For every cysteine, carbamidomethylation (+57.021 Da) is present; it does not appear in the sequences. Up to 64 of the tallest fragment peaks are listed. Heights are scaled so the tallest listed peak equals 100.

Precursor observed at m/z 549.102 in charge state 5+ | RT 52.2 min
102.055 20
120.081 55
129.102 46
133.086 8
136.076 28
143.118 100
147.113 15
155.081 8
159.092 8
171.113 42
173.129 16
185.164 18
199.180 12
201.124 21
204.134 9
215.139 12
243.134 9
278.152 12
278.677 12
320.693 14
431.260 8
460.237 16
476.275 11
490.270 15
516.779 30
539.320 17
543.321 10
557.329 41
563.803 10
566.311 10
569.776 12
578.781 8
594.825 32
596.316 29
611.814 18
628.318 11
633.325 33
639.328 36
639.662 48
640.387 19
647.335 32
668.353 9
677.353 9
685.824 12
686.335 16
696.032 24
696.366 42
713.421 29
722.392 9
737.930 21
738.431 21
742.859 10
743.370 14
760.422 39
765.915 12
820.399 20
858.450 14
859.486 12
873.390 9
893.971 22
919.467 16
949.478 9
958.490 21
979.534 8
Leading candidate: KILDSVGIEADDDRLNKVISELNGK, 0.99
Modifications: none
Chemical formula: C117H201N33O42
Monoisotopic mass: 2740.4607 Da
Matched intensity: 40%
Bond coverage: 13 of 24
Source protein: Large ribosomal subunit protein P2 (RPLP2, P05387)
Residues: 25-49
Precursor neutral mass: 2740.474 Da
Residues whose order the peaks leave open: K1-S5, R14-K17, S20-E21, L22-N23
Annotated peaks: 147.11: y1, 204.13: y2, 431.26: y4, 647.34: y6, 760.42: y7, 859.49: y8, 858.45: y15^2, 893.97: y16^2, 596.32: y16^3, 958.49: y17^2, 639.33: y17^3, 696.03: y19^3, 557.33: b5, 713.42: b7, 686.34: b13^2, 129.10: y1-H2O, 949.48: y17-H2O^2, 539.32: b5-H2O, 102.06: imm. E, 639.66: y17^3+i, 696.37: y19^3+i

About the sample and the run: Sample origin: Homo sapiens. Experimental condition: strain: HEK293T; medium: DMEM with 10% fetal calf serum and 2 mM glutamine; method: Q Exactive, HCD, label-free. The sample was digested using trypsin. The data were collected using HCD fragmentation.